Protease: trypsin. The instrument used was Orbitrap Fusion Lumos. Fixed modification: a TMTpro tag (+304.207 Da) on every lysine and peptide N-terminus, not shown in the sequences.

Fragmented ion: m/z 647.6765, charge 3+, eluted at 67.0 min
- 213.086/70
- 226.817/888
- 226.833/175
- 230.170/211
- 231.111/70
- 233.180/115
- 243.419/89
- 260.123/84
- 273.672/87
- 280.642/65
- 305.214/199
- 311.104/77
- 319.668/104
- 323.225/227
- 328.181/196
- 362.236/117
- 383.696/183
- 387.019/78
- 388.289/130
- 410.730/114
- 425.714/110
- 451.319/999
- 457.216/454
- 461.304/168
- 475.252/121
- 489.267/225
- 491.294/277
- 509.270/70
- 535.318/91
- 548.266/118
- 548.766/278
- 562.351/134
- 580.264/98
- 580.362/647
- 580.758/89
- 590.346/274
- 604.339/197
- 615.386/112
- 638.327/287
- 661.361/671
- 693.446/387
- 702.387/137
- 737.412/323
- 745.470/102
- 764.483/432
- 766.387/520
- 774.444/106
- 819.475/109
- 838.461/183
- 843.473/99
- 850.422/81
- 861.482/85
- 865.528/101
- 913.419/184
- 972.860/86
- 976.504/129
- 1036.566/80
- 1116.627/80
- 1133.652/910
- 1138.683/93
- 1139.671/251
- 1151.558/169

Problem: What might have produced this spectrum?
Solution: WM(ox)QM(ox)YTALEK - 99%

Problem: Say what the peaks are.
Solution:
- 305.214: intact tag
- 451.319: y1
- 491.294: b1
- 562.351: y2-18
- 580.362: y2
- 638.327: b2
- 693.446: y3
- 702.387: b3-64
- 764.483: y4
- 766.387: b3
- 865.528: y5
- 913.419: b4

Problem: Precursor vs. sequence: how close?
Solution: The m/z calculates to 647.6750, so the error is +2.3 ppm.

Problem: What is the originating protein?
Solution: Citrate synthase (cit, Q6MK98), residues 302 to 311.

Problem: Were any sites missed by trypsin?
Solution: No.

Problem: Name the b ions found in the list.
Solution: b1, b2, b3 and b4.